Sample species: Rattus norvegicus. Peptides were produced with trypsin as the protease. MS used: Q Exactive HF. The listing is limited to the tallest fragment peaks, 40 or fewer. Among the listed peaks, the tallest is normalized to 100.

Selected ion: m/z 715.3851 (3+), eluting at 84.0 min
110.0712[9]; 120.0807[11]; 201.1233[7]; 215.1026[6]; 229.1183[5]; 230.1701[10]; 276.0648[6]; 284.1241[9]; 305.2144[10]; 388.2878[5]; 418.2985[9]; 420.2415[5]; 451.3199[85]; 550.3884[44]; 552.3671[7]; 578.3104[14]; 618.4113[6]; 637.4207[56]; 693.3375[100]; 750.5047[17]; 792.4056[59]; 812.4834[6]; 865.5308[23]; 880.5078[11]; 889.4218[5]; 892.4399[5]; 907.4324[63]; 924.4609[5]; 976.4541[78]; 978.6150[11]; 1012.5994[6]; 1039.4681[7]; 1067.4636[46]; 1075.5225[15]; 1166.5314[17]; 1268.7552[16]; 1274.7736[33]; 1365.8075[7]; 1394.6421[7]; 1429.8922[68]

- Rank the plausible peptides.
  [TMTpro]-DSADVDC[Carbamidomethyl]VLDLSVK[TMTpro]
Reliability: 0.99
Other possibilities: -

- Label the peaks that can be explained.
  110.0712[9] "n/a"; 120.0807[11] "n/a"; 201.1233[7] "internal LS"; 215.1026[6] "internal DV"; 229.1183[5] "internal LD"; 230.1701[10] "n/a"; 276.0648[6] "internal DC[Carbamidomethyl]"; 284.1241[9] "n/a"; 305.2144[10] "cleaved tag"; 388.2878[5] "n/a"; 418.2985[9] "n/a"; 420.2415[5] "b_1"; 451.3199[85] "y_1"; 550.3884[44] "y_2"; 552.3671[7] "n/a"; 578.3104[14] "b_3"; 618.4113[6] "n/a"; 637.4207[56] "y_3"; 693.3375[100] "b_4"; 750.5047[17] "y_4"; 792.4056[59] "b_5"; 812.4834[6] "n/a"; 865.5308[23] "y_5"; 880.5078[11] "n/a"; 889.4218[5] "b_6-H2O"; 892.4399[5] "n/a"; 907.4324[63] "b_6"; 924.4609[5] "n/a"; 976.4541[78] "n/a"; 978.6150[11] "y_6"; 1012.5994[6] "n/a"; 1039.4681[7] "a_7"; 1067.4636[46] "b_7"; 1075.5225[15] "n/a"; 1166.5314[17] "b_8"; 1268.7552[16] "n/a"; 1274.7736[33] "n/a"; 1365.8075[7] "n/a"; 1394.6421[7] "b_10"; 1429.8922[68] "n/a"
Likely interfering peptide: [TMTpro]-LSIFDVK[TMTpro] (2+), giving 618.41 is b_3, 812.48 is y_4, 880.51 is b_5, 1012.60 is y_6